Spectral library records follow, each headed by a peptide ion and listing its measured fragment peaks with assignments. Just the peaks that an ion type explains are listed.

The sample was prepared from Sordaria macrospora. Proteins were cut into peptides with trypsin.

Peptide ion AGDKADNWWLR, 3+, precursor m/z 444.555
```
101.07,"7" a_2
129.07,"8" b_2
158.09,"4" y_1-NH3
159.09,"97" immonium W
175.12,"39" y_1
229.13,"6" y_3-NH3++
244.13,"4" DK internal
271.18,"6" y_2-NH3
288.20,"54" y_2
354.18,"4" b_4-H2O
372.19,"8" b_4
425.21,"6" b_5-H2O
438.88,"4" parent-NH3+++
474.28,"100" y_3
487.21,"4" NWW internal
558.25,"12" b_6
630.81,"4" y_10++
655.27,"5" b_7-NH3
660.36,"24" y_4
672.29,"22" b_7
774.40,"10" y_5
872.40,"5" y_6-NH3
943.44,"7" y_7-NH3
960.47,"16" y_7
```
Estimated probability: 0.99